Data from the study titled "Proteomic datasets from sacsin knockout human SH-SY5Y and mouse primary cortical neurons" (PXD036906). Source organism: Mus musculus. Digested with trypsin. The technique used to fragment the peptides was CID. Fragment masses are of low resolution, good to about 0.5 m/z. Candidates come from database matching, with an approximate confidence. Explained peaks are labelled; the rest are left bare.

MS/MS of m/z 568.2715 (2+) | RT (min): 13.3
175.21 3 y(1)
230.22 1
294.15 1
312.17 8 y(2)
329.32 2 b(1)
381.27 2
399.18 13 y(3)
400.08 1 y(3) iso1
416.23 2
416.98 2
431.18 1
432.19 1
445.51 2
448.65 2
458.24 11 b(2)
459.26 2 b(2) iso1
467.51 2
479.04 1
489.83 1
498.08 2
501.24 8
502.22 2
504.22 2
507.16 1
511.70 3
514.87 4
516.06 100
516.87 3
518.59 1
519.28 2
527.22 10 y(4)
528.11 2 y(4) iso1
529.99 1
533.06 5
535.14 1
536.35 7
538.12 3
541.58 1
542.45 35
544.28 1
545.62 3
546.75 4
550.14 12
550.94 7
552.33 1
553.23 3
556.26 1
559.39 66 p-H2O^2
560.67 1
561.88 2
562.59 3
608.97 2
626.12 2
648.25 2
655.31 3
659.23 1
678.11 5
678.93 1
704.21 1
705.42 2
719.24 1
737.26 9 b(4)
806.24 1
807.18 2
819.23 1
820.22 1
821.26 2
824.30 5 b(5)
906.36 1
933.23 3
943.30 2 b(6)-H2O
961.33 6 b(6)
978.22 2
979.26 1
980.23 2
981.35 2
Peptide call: (tmt)-VEC(triox)QSHR
Confidence: good, 90%
PTMs: a TMT 6/10/11-plex tag on the N-terminus and trioxidation on C3
Elemental formula: C41[13C]4H75N14[15N]O17S
Calculated monoisotopic mass: 1134.5291 Da
Explained intensity: 34%
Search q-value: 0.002
Protein: Proteasome subunit alpha type-7 (Psma7, Q9Z2U0)
Protein positions: 89-95
Organism: Mus musculus